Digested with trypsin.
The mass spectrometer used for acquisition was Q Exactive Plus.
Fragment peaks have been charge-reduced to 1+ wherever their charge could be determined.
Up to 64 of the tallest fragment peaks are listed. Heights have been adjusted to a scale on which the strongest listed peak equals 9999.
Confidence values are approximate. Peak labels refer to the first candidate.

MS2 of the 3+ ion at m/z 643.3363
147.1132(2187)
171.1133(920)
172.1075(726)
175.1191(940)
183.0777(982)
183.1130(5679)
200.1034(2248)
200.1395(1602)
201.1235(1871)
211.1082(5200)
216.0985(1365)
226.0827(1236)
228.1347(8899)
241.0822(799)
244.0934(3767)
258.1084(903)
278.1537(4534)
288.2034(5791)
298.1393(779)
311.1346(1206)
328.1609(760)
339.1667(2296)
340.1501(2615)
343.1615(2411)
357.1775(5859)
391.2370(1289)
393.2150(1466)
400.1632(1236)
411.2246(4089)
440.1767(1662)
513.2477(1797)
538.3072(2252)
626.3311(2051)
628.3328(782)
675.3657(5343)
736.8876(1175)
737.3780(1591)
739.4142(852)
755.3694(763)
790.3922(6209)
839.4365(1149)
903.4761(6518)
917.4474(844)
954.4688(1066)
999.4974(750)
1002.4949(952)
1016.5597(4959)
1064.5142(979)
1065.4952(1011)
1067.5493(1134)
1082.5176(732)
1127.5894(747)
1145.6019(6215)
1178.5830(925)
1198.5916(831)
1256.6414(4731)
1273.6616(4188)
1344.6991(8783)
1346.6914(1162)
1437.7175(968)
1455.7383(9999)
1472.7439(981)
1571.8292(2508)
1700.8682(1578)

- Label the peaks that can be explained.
  147.1132 (y1 +K) | 278.1537 (y2 +M) | 391.2370 (y3 +I) | 538.3072 (y4 +F) | 675.3657 (y5 +H) | 790.3922 (y6 +D) | 903.4761 (y7 +I) | 1016.5597 (y8 +L) | 1145.6019 (y9 +E) | 1273.6616 (y10 +Q) | 1344.6991 (y11 +A) | 736.8876 (y12++ +Q) | 1571.8292 (y13 +V) | 1700.8682 (y14 +E) | 228.1347 (b2 +LN) | 357.1775 (b3 +E) | 1127.5894 (y9-H2O) | 1256.6414 (y10-NH3) | 628.3328 (y10-H2O++) | 1455.7383 (y12-NH3) | 211.1082 (b2-NH3) | 339.1667 (b3-H2O) | 340.1501 (b3-NH3) | 200.1395 (a2) | 172.1075 (int. QA-CO) | 200.1034 (int. QA) | 216.0985 (int. NE-CO) | 226.0827 (int. NE-H2O) | 244.0934 (int. NE) | 258.1084 (int. QE) | 328.1609 (int. QAQ) | 343.1615 (int. NEV) | 400.1632 (int. DHF) | 513.2477 (int. IDHF) | 737.3780 (y12++ isotope)

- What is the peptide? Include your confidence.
  LNEVQAQELIDHFIMK
Assignment confidence: 99%

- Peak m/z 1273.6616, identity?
  The ion y10 gives the peak at m/z 1273.6616; it corresponds to the last 10 residues (QELIDHFIMK), charge 1+.